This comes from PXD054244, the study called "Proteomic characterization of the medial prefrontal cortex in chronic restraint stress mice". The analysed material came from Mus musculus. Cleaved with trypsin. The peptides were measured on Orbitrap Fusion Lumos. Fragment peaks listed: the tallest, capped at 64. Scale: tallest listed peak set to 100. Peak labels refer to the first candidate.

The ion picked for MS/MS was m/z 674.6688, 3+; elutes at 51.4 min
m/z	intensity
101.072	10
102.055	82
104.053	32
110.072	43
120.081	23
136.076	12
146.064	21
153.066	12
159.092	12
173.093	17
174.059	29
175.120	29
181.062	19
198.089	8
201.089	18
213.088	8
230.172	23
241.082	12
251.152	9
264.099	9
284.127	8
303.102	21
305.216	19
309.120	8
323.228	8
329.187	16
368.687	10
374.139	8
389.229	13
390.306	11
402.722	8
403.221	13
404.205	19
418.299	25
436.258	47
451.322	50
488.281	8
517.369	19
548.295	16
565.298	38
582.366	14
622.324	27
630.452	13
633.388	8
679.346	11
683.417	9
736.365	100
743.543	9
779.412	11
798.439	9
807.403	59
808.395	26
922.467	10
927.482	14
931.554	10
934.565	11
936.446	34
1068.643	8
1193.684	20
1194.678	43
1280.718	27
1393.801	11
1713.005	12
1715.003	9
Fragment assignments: 451.322 (y1 +K[+304.2071]) | 582.366 (y2 +M) | 683.417 (y3 +T) | 798.439 (y4 +D) | 927.482 (y5 +E) | 174.059 (b1 +[+42.0106]-M) | 303.102 (b2 +E) | 374.139 (b3 +A) | 146.064 (a1) | 101.072 (imm. Q) | 102.055 (imm. E) | 104.053 (imm. M) | 110.072 (imm. H) | 305.216 (tag ion)
Top hit: [+42.0106]-MEATLEQHLEDTMK[+304.2071] (confident)
Calculated mass: 2020.9770 Da | Precursor mass error: +3.7 ppm | Matched intensity: 28%